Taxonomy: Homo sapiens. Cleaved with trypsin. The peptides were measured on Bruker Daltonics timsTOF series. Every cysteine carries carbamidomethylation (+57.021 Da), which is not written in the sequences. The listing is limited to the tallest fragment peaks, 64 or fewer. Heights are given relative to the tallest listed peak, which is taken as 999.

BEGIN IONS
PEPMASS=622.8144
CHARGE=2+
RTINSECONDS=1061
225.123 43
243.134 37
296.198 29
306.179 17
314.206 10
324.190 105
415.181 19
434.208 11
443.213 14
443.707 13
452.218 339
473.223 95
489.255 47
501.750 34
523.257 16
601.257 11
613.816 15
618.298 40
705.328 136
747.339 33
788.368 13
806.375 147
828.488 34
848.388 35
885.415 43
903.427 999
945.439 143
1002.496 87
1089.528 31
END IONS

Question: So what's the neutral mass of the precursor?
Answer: With 1.00728 as the proton mass, (m/z − 1.00728) × 2 = 1243.614 Da.

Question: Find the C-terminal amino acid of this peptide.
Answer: R = arginine.

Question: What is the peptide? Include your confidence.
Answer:
- [Acetyl]-LSVPTSEWQR | 85%

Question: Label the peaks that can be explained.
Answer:
- 903.427: y7
- 452.218: y7 2+
- 806.375: y6
- 705.328: y5
- 324.190: b3-H2O
- 1002.496: y8
- 489.255: y3
- 885.415: y7-H2O
- 225.123: b2-H2O
- 618.298: y4
- 243.134: b2
- 501.750: y8 2+
- 1089.528: y9
- 415.181: PTSE internal
- 443.213: y7-H2O 2+
- 788.368: y6-H2O
- 443.707: y7-NH3 2+
- 601.257: PTSEW internal
- 314.206: a3

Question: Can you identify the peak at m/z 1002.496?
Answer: For m/z 1002.496, the assignment is y8: the last 8 residues (VPTSEWQR), charge 1+.